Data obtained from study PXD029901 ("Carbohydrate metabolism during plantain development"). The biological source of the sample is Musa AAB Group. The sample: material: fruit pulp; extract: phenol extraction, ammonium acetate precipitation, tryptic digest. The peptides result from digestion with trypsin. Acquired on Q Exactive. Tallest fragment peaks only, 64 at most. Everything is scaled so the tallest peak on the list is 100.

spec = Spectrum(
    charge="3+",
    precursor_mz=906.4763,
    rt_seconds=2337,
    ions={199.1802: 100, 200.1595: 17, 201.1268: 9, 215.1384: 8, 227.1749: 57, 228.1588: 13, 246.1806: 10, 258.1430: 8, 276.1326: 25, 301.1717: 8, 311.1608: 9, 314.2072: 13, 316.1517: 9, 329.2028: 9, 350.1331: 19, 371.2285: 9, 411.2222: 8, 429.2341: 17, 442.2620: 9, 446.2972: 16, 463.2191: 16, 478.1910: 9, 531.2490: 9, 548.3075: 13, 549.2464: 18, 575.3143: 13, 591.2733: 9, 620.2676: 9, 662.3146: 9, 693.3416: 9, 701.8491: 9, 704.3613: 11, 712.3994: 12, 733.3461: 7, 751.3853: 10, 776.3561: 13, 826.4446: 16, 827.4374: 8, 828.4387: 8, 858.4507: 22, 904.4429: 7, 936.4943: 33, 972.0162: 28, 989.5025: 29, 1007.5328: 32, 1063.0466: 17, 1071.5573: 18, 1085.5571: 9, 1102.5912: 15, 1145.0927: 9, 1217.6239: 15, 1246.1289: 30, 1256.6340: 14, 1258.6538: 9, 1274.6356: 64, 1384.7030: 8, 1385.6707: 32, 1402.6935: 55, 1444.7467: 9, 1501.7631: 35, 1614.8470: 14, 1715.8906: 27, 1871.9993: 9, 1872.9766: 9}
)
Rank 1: LLSDFQAAGVTLVQGDIYNHESLVK
Reliability: 0.50
Also possible: LLSDFQAAGVTLVQGDLYNHESLVK (confidence 0.50)
Mass alone cannot separate the I and L versions.
Neutral mass: 2716.407 Da
What each peak is under the best match: a2 (199.1802), y11 (1274.6356), b2 (227.1749), y12 (1402.6935), y13 (1501.7631), y17(2+) (936.4943), y19(2+) (1007.5328), y12-NH3 (1385.6707), y23(2+) (1246.1289), y8 (989.5025), y18(2+) (972.0162), y15 (1715.8906), internal FQ (276.1326), y15(2+) (858.4507), internal SDF (350.1331), y20(2+) (1071.5573), b4 (429.2341), b20-H2O(2+) (1063.0466), y7 (826.4446), y4 (446.2972), internal LSDF (463.2191), y9 (1102.5912), y10 (1217.6239), y11-H2O (1256.6340), y14 (1614.8470), b3 (314.2072), y6 (712.3994), b6 (704.3613), y13(2+) (751.3853), y2 (246.1806), internal TLVQ (442.2620), b11-H2O (1085.5571), internal LSD (316.1517), y17 (1871.9993), y21(2+) (1145.0927), internal SDFQ (478.1910), y12-NH3(2+) (693.3416), y12(2+) (701.8491), internal GVTL (371.2285), internal GVT (258.1430), y4-NH3(2+) (215.1384), b4-H2O (411.2222)